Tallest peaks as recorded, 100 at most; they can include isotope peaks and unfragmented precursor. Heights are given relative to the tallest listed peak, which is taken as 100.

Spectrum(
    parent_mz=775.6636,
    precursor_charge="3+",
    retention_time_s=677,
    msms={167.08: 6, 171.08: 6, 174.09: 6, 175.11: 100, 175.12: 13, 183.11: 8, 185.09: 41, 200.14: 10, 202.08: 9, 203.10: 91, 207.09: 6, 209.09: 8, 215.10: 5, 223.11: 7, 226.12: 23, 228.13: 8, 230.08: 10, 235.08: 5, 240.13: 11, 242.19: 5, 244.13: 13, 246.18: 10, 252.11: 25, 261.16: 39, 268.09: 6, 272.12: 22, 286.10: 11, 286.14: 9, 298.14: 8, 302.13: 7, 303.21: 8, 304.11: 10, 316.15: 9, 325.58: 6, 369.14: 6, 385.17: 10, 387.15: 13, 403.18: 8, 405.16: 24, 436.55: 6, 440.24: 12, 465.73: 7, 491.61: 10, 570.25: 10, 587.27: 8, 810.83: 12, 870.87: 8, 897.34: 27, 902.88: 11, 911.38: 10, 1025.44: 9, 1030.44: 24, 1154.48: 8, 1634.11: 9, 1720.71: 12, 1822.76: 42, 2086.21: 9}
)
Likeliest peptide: TTSDVTTTNSYEKDENMM[Oxidation]NK
Est. probability: 45%
Next best: TTSDVTTTNSYEKDENM[Oxidation]MNK (confidence 40%)
Same sequence; the site is what is uncertain.
Species: Plasmodium falciparum
What each peak is under the best match: y2 261.16, y7 897.34, y8 1025.44, y9 1154.48, y14 1720.71, y15^2+ 911.38, b2 203.10, b4 405.16, y2-NH3 244.13, b2-H2O 185.09, b3-H2O 272.12, b4-H2O 387.15, b6-H2O 587.27, a2 175.11, int. NS-CO 174.09, int. NS 202.08, int. DV 215.10, int. TSD-H2O 286.10, int. DVT-H2O 298.14, int. SDV 302.13, int. TSD 304.11, int. DVT 316.15, int. TSDV 403.18

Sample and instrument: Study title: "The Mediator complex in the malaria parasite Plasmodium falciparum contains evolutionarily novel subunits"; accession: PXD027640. Organism: Plasmodium falciparum 3D7. Sample details: strain: 3D7; genotype: PfMed31 HA-tagged; treatment: bait: PfMed31-HA. Proteins were digested with trypsin. MS used: Q Exactive.